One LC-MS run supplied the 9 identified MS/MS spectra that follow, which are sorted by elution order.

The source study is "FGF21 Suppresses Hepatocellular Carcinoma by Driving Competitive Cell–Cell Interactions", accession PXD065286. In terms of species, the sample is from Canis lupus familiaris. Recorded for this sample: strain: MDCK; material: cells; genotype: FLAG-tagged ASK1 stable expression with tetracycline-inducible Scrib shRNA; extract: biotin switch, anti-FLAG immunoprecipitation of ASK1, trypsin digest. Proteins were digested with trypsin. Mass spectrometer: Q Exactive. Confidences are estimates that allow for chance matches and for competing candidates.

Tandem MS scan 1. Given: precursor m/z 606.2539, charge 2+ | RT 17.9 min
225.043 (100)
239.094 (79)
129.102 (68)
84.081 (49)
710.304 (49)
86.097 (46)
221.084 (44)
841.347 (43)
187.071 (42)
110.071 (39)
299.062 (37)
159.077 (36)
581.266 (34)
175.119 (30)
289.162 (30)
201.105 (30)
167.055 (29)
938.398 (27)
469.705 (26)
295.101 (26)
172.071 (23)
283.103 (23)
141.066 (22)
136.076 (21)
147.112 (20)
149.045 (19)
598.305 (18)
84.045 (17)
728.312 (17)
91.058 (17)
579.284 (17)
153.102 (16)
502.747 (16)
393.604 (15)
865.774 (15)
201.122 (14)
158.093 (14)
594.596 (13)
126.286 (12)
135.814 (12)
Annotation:
84.05,Imm-E-H2O
136.08,Imm-Y
158.09,y1-NH3
159.08,a2
175.12,y1
187.07,b2
289.16,y3
469.71,y8²⁺
581.27,y5
710.30,y6
841.35,y7
938.40,y8
Call: GESPMEYEGGR [0.99]
Precursor error: +0.7 ppm
Bonds covered: 7 of 10
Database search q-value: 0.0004
Precursor neutral mass: 1210.493 Da

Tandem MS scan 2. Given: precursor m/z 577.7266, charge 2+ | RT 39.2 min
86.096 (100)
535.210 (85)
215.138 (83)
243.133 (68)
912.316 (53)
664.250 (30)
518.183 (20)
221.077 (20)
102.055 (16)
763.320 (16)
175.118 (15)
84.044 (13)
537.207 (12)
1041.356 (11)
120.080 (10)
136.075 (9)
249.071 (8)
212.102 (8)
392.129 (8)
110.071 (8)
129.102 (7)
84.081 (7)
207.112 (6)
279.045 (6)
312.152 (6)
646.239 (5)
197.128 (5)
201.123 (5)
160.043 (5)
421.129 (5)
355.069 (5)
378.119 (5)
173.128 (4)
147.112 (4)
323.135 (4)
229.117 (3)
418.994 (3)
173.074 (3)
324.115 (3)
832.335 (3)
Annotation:
84.04,Imm-E-H2O
86.10,Imm-L/I
102.06,Imm-E
175.12,y1
201.12,int VE-CO
212.10,int PN
215.14,a2
221.08,int C[+45.9877]V-CO
229.12,int VE
243.13,b2
249.07,int C[+45.9877]V
279.05,int EC[+45.9877]
324.12,y2
392.13,b3
421.13,y3-NH3
518.18,y4-NH3
535.21,y4
646.24,y5-H2O
664.25,y5
763.32,y6
912.32,y7
1041.36,y8
Call: LEC[+45.9877]VEPNC[+45.9877]R [0.90]
Precursor neutral mass: 1153.439 Da

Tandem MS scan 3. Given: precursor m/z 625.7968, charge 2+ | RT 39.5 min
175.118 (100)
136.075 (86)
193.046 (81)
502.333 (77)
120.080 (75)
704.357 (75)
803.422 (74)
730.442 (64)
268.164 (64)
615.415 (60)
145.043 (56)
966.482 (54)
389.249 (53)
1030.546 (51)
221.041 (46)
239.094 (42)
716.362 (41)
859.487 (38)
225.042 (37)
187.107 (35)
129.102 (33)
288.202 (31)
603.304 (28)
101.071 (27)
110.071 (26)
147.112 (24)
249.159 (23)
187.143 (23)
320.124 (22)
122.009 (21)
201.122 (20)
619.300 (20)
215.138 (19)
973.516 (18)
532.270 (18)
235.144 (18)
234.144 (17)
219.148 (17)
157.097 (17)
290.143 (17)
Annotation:
122.01,a1
175.12,y1
193.05,a2
221.04,b2
288.20,y2
389.25,y3
502.33,y4
615.42,y5
730.44,y6
859.49,y7
1030.55,y9
Call: C[+45.9877]AGNEDIITLR [0.90]
Organism: Canis lupus
Precursor neutral mass: 1249.579 Da
Probably mixed in: ATLYVTAIEDR, 2+, precursor 626.33. Ions: y2 290.14, y4 532.27, y5 603.30, y6 704.36, y7 803.42, y8 966.48

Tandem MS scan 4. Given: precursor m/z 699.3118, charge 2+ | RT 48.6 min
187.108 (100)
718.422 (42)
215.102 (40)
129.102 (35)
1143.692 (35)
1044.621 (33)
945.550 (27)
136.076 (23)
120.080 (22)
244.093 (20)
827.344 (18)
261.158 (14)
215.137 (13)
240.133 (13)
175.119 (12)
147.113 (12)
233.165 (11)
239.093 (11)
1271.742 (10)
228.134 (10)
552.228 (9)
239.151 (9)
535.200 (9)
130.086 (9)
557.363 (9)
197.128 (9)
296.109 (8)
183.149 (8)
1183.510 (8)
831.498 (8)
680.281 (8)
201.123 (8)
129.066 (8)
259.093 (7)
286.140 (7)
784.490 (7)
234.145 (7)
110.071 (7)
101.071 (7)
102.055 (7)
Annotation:
101.07,Imm-Q
120.08,Imm-F
129.10,y1-H2O
130.09,y1-NH3
147.11,y1
187.11,a2
215.10,b2
228.13,int VAG
244.09,int AGD
286.14,b3
296.11,y2
535.20,y4-NH3
552.23,y4
680.28,y5
827.34,y6
1183.51,y10
Call: DVAGDIFQQQC[+45.9877]K [0.90]
Precursor neutral mass: 1396.609 Da

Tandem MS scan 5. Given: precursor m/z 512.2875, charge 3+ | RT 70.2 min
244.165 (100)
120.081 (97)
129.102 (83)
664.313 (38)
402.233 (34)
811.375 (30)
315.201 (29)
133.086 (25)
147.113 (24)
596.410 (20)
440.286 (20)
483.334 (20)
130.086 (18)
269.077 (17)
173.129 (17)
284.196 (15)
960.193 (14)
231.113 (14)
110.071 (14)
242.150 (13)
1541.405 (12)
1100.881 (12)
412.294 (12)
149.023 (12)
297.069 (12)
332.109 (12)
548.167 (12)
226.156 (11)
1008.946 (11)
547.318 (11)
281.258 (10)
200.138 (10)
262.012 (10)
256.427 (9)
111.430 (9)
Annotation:
120.08,Imm-F
129.10,y1-H2O
130.09,y1-NH3
147.11,y1
200.14,b2
226.16,y2-H2O
242.15,int IQ
244.17,y2
269.08,int FC[+45.9877]-CO
284.20,int IGL
297.07,int FC[+45.9877]
315.20,y3
402.23,y4
483.33,b5
596.41,b6
664.31,y6
811.38,y7
Call: AKIGLIQFC[+45.9877]LSAPK [0.90]
Organism: Canis lupus
Precursor neutral mass: 1533.841 Da

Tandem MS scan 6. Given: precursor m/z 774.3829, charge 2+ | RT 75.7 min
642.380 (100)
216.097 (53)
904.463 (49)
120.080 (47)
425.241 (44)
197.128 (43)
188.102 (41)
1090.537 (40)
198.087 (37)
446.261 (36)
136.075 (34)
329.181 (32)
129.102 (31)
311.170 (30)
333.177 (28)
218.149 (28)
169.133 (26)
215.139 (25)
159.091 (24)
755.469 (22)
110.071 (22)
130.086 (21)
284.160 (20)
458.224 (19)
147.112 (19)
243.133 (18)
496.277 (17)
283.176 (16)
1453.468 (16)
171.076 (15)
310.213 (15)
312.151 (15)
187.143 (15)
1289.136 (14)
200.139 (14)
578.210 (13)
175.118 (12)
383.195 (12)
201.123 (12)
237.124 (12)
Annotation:
129.10,y1-H2O
130.09,y1-NH3
147.11,y1
159.09,Imm-W
169.13,int PV-CO
187.14,int TL-CO
188.10,a2
197.13,int PV
198.09,b2-H2O
200.14,y2-H2O
201.12,y2-NH3
215.14,int TL
216.10,b2
218.15,y2
243.13,int LE
310.21,int LPV
311.17,b3-H2O
312.15,b3-NH3
329.18,b3
333.18,y3
425.24,int PVID
446.26,y4
458.22,b4
496.28,int PVIDA
578.21,int LEWC[+45.9877]
642.38,y6
755.47,y7
904.46,y8
1090.54,y9
Call: NTLEWC[+45.9877]LPVIDAK [0.90]
Organism: Canis lupus
Precursor neutral mass: 1546.751 Da

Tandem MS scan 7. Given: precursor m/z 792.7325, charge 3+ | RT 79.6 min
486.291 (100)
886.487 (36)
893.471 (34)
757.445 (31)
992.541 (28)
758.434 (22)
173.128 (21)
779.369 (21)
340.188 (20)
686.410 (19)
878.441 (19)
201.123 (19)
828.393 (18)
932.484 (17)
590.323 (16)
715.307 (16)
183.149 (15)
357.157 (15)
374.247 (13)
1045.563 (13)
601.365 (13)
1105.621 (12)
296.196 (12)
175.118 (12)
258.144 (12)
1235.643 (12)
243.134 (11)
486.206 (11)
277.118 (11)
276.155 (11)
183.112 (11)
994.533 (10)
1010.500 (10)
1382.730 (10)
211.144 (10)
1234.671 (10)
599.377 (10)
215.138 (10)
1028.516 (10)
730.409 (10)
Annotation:
173.13,a2
183.11,b2-H2O
183.15,int LP-CO
201.12,b2
211.14,int LP
215.14,int IE-CO
243.13,int IE
258.14,y2-H2O
276.16,y2
296.20,b3-H2O
340.19,int PLE
357.16,int PMQ
486.29,y4
599.38,y5
686.41,y6
715.31,int PMQETQ
757.45,y7
886.49,y8
1010.50,b9-H2O
1028.52,b9
Call: LSLPMQETQLC[+45.9877]SIEASLPLEK [0.90]
Organism: Canis lupus
Precursor neutral mass: 2375.176 Da

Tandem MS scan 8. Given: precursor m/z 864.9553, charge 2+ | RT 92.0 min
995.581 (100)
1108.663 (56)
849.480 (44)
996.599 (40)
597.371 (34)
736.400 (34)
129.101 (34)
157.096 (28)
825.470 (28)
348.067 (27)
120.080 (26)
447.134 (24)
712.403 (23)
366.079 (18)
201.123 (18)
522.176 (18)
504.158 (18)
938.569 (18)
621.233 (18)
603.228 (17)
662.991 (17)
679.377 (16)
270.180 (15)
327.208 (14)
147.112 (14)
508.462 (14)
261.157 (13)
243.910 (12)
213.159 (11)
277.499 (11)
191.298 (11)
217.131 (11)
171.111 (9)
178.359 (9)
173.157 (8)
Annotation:
129.10,a2
147.11,y1
157.10,b2
171.11,int LG
201.12,int TV
213.16,int VL
270.18,int VLG
504.16,b5-H2O
522.18,b5
597.37,y5
603.23,b6-H2O
621.23,b6
712.40,y6
825.47,y7
938.57,y8
995.58,y9
1108.66,y10
Call: GVC[+45.9877]DTVLGLLDSHLIK [0.90]
Organism: Canis lupus
Precursor neutral mass: 1727.896 Da

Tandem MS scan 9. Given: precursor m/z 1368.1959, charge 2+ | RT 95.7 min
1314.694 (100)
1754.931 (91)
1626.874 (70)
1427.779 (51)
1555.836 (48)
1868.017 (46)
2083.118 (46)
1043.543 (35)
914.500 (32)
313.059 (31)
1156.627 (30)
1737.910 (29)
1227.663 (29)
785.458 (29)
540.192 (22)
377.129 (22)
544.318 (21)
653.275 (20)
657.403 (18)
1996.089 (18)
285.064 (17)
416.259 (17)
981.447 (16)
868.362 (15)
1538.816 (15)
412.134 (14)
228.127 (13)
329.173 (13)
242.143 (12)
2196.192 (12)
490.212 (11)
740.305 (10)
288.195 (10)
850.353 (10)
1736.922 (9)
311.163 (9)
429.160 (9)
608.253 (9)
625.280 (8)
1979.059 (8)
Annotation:
377.13,int C[+45.9877]VQ
412.13,b3
416.26,y3
490.21,int C[+45.9877]VQL
540.19,b4
544.32,y4
625.28,a5
653.28,b5
657.40,y5
740.31,b6
785.46,y6
850.35,b7-H2O
868.36,b7
914.50,y7
981.45,b8
1043.54,y8
1156.63,y9
1227.66,y10
1314.69,y11
1427.78,y12
1538.82,y13-NH3
1555.84,y13
1626.87,y14
1736.92,y15-H2O
1737.91,y15-NH3
1754.93,y15
1868.02,y16
1979.06,y17-NH3
1996.09,y17
2083.12,y18
2196.19,y19
Call: YC[+45.9877]VQLSQIQAQISALEEQLQQIR [0.90]
Organism: Homo sapiens
Precursor neutral mass: 2734.377 Da